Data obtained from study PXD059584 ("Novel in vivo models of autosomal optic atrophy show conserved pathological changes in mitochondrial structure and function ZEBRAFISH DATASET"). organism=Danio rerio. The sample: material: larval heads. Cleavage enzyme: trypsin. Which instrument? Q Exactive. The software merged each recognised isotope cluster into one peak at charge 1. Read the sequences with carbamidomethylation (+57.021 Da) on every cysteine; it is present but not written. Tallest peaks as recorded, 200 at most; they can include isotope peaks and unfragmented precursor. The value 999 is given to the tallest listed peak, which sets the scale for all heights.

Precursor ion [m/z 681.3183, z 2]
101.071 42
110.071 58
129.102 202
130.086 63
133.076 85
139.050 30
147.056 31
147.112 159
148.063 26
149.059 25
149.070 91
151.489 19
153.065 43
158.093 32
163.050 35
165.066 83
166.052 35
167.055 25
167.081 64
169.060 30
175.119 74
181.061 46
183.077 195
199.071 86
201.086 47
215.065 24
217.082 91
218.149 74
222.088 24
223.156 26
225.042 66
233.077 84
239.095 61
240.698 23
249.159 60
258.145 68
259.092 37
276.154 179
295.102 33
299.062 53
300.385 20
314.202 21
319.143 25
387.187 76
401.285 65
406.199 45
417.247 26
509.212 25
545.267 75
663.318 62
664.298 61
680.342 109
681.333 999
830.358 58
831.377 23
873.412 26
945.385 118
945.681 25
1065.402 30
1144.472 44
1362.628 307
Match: SEDRNIDDAQAK
Confidence: 90%
Modifications: none | Elemental formula: C53H88N18O24 | Calculated monoisotopic mass: 1360.6219 Da | Precursor mass error: +0.1 ppm | Explained intensity: 20% | Backbone bonds with an ion: 5 of 11 | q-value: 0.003 | Source protein: Annexin (anxa1c, Q804H0) | Taxon: Danio rerio
Identified fragments: imm Q (101.07) | y1-H2O (129.10) | y1-NH3 (130.09) | y1 (147.11) | b2-H2O (199.07) | b2 (217.08) | y2 (218.15) | y4 (417.25) | b7 (830.36) | b8 (945.39) | b10 (1144.47)